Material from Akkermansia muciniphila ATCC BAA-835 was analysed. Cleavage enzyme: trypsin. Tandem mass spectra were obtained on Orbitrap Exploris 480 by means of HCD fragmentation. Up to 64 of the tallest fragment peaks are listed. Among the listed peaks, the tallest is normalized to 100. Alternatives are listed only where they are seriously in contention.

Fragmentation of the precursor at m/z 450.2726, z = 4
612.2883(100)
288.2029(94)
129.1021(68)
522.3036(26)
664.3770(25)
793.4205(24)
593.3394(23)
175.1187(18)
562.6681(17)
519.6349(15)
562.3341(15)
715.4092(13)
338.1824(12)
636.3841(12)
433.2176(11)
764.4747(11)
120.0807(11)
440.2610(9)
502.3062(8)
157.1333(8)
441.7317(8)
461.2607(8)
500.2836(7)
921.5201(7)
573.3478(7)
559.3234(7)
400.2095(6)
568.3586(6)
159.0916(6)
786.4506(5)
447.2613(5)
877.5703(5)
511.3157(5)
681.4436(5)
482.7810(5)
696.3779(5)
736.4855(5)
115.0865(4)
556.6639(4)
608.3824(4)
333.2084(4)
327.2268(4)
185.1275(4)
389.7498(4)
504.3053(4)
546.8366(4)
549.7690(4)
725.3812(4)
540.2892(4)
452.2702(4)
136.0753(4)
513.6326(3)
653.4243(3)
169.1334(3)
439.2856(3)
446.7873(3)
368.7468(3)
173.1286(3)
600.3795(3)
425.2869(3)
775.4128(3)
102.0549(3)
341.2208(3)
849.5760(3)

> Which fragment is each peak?
522.3036 y4; 664.3770 y6; 793.4205 y7; 593.3394 y5; 175.1187 y1; 562.6681 y15(3+)+i; 519.6349 y14(3+); 562.3341 y15(3+); 338.1824 y2; 440.2610 internal-SRPV; 461.2607 y8(2+); 921.5201 y8; 559.3234 y10(2+); 877.5703 b8; 681.4436 b6; 389.7498 b7(2+); 136.0753 Imm-Y; 439.2856 b8(2+); 775.4128 y7-18; 102.0549 Imm-E; 341.2208 b6(2+)

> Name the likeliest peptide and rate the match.
LKSRPVPVKEAAALYR (99%)

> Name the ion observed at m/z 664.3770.
m/z 664.3770: y6, the last 6 residues (AAALYR), charge 1+.

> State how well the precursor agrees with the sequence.
Theory gives m/z 450.2729; the error is then -0.7 ppm.

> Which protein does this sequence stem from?
Tetratricopeptide repeat protein (Amuc_0543, B2UP11), residues 280 to 295.